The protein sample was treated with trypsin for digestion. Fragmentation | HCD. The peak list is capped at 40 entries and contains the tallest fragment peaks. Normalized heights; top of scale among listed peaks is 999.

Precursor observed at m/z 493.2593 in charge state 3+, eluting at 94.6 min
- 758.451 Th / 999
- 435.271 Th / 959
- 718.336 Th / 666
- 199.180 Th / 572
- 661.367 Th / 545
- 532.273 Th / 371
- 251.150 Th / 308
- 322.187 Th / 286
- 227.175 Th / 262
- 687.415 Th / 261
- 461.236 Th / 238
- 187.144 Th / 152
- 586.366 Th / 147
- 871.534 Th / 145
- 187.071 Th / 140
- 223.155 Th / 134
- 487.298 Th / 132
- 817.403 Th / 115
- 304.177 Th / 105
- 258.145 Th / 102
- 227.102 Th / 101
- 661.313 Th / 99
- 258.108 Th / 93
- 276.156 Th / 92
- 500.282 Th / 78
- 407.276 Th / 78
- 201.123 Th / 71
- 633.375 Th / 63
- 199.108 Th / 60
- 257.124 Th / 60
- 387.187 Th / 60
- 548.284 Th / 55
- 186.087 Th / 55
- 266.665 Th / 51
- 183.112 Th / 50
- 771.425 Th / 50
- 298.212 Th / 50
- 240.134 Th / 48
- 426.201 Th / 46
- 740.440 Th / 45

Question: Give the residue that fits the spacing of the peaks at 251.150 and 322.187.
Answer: Subtraction gives 71.037, which matches the residue mass of alanine (A) (71.037).

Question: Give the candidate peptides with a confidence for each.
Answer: HLALPEVGEAGQEK
Est. probability: 99%
Also possible: n/a

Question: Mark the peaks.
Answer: 186.09: int. GQ | 187.07: int. GE | 199.11: int. PE-CO | 223.16: a2 | 227.10: int. PE | 251.15: b2 | 257.12: int. AGQ | 258.11: int. QE | 258.15: y2-H2O | 266.67: b5²⁺ | 276.16: y2 | 304.18: b3-H2O | 322.19: b3 | 387.19: y3-NH3 | 407.28: a4 | 435.27: b4 | 461.24: y4 | 532.27: y5 | 633.38: a6 | 661.31: y6 | 661.37: b6 | 718.34: y7 | 817.40: y8
Likely also present: LLATVQAIR (2+), giving 227.18: b2 | 298.21: b3 | 487.30: y4 | 586.37: y5 | 687.42: y6 | 758.45: y7 | 871.53: y8